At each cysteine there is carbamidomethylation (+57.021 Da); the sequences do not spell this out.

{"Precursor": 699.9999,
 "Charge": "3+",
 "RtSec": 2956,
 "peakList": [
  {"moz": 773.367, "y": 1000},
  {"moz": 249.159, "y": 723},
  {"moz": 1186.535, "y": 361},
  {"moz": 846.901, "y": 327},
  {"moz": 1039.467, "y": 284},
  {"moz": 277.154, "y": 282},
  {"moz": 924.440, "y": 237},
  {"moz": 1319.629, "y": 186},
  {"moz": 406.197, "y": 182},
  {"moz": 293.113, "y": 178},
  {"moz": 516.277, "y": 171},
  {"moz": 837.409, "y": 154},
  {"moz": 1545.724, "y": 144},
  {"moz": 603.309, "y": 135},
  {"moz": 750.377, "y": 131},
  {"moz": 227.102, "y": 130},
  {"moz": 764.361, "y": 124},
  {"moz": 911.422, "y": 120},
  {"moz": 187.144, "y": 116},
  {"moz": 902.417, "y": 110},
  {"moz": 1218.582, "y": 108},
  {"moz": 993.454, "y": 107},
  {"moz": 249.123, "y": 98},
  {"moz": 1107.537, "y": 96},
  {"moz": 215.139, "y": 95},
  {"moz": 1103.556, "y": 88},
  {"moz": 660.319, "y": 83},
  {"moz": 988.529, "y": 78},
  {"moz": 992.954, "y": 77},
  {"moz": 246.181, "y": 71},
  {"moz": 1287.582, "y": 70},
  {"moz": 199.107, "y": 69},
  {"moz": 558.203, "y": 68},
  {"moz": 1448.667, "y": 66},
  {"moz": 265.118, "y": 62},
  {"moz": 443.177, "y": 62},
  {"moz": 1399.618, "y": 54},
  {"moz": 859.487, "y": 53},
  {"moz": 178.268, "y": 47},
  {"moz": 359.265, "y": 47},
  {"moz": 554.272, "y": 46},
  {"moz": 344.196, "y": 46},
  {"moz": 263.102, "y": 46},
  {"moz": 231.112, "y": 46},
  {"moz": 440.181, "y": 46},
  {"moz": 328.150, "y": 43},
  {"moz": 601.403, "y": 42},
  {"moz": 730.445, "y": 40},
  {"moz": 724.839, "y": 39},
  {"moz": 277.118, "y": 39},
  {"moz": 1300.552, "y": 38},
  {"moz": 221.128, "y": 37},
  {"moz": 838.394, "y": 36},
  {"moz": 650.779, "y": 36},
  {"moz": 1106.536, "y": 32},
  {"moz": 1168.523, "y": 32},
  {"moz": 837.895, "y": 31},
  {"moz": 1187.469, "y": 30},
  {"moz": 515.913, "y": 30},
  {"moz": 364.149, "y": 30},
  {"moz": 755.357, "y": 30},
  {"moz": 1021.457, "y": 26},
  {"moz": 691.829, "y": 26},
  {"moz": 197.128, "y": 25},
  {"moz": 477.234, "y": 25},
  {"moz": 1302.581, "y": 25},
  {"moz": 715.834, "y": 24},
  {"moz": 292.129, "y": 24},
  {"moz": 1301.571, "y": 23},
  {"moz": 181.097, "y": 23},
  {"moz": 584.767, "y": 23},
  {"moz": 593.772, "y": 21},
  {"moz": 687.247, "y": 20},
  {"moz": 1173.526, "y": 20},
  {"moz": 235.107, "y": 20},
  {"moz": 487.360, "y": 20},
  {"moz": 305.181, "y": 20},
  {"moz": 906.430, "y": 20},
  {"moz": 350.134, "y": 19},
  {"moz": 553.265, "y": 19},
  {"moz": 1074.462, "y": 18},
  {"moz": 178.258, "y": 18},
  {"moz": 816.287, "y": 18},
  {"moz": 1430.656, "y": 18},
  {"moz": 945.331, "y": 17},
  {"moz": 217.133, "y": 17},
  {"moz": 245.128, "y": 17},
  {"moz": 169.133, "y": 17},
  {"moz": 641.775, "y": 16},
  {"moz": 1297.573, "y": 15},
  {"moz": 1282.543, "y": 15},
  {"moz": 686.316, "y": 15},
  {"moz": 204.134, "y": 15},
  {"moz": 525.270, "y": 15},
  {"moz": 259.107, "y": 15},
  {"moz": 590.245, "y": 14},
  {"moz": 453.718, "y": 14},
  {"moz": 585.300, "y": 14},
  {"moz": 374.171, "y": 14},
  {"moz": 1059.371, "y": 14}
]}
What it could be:
#1 IYEFPETDDEEENKLVK	near certain
PTMs: none; Chemical formula: C93H140N20O35; Explained intensity: 63%; Neutral mass: 2096.978 Da
Fragment ions: 246.181 y2; 359.265 y3; 487.360 y4; 601.403 y5; 730.445 y6; 859.487 y7; 988.529 y8; 1103.556 y9; 1218.582 y10; 1319.629 y11; 660.319 y11++; 1448.667 y12; 724.839 y12++; 1545.724 y13; 773.367 y13++; 846.901 y14++; 911.422 y15++; 992.954 y16++; 277.154 b2; 406.197 b3; 553.265 b4; 1430.656 y12-H2O; 715.834 y12-H2O++; 764.361 y13-H2O++; 837.895 y14-H2O++; 838.394 y14-NH3++; 902.417 y15-H2O++; 249.159 a2; 525.270 a4; 199.107 internal PE-CO; 217.133 internal FP-CO; 227.102 internal PE; 245.128 internal FP; 249.123 internal EF-CO; 259.107 internal EF-H2O; 265.118 internal YE-CO; 277.118 internal EF; 293.113 internal YE; 328.150 internal PET; 374.171 internal EFP; 440.181 internal YEF; 443.177 internal PETD; 558.203 internal PETDD; 687.247 internal PETDDE; 993.454 y16++ isotope
Probable second peptide in the scan: LTFDSSFSPNTGK (2+, m/z 700.84): 204.134 y2; 215.139 b2; 305.181 y3; 477.234 b4; 516.277 y5; 603.309 y6; 750.377 y7; 837.409 y8; 924.440 y9; 1039.467 y10; 1186.535 y11; 1287.582 y12

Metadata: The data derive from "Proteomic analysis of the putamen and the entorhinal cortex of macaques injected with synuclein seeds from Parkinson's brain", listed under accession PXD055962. The sample: organism: Papio (baboon). Proteins were digested with trypsin. Acquisition details: instrument Orbitrap Fusion Lumos, fragmentation HCD.